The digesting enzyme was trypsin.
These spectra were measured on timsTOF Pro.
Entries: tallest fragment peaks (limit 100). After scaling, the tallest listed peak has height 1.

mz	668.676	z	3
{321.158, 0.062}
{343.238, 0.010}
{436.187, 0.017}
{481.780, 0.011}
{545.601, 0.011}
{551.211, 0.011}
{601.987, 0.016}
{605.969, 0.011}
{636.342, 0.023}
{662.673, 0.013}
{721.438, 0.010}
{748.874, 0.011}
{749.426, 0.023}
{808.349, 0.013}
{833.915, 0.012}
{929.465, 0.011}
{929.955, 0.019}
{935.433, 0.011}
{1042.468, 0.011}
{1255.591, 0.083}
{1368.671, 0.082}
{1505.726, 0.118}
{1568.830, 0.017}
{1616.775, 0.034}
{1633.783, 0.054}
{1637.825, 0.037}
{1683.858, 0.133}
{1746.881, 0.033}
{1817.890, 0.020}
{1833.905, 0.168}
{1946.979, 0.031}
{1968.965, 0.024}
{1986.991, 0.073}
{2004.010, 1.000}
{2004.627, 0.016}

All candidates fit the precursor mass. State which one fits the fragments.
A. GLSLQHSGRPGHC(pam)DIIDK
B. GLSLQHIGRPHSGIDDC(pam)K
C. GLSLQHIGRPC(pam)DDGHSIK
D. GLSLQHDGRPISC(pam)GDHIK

GLSLQHIGRPHSGIDDC(pam)K (B). The number of matched b and y ions is 8 for A, 18 for B, 12 for C and 8 for D.

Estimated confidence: almost certain
Peak labels: y(2) = 321.158, y(3) = 436.187, b(9)^2 = 481.780, y(4) = 551.211, b(6) = 636.342, precursor-18^3 = 662.673, a(7) = 721.438, b(7) = 749.426, y(7) = 808.349, b(16)-17^2 = 833.915, b(17)^2 = 929.465, y(9) = 1042.468, y(11) = 1255.591, y(12) = 1368.671, y(13) = 1505.726, b(15) = 1568.830, y(14)-17 = 1616.775, y(14) = 1633.783, b(16) = 1683.858, y(15) = 1746.881, y(16) = 1833.905, y(17) = 1946.979, precursor = 2004.010